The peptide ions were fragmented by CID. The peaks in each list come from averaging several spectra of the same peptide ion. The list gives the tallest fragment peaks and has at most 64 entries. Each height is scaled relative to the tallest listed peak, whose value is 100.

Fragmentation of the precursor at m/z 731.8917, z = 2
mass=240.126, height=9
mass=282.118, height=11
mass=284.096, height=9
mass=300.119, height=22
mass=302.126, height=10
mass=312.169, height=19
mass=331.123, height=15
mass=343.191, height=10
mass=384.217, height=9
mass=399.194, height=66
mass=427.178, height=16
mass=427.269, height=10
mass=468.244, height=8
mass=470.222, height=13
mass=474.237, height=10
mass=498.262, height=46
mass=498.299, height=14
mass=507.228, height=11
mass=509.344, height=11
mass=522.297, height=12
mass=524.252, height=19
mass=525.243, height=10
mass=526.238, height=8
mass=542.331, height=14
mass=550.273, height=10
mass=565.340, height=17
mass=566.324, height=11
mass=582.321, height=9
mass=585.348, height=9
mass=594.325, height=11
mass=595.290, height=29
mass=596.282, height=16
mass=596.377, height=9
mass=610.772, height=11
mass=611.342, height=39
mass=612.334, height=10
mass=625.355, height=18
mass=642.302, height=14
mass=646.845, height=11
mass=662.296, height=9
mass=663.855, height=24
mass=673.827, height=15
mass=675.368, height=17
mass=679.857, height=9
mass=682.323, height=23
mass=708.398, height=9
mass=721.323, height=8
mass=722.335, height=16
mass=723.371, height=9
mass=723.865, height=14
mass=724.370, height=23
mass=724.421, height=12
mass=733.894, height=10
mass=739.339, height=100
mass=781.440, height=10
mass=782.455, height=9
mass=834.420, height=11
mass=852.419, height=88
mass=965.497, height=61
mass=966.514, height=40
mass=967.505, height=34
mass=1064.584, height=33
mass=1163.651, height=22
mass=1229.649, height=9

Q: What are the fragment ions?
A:
* 312.169 = y2
* 524.252 = y4
* 595.290 = y5
* 682.323 = y6
* 739.339 = y7
* 852.419 = y8
* 965.497 = y9
* 1064.584 = y10
* 1163.651 = y11
* 582.321 = y11 2+
* 300.119 = b3
* 399.194 = b4
* 498.262 = b5
* 611.342 = b6
* 724.421 = b7
* 781.440 = b8
* 507.228 = y4-NH3
* 721.323 = y7-H2O
* 722.335 = y7-NH3
* 834.420 = y8-H2O
* 474.237 = y9-H2O 2+
* 282.118 = b3-H2O
* 594.325 = b6-NH3
* 723.371 = p-NH3 2+
* 384.217 = internal GQVV
* 723.865 = p-NH3 2+ isotope
* 724.370 = p-NH3 2+ 2nd isotope
* 782.455 = b8 isotope
* 966.514 = y9 isotope
* 967.505 = y9 2nd isotope

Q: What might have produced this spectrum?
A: NGQVVLLGSAPDHR (99%)

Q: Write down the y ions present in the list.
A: y2, y4, y5, y6, y7, y8, y9, y10 and y11.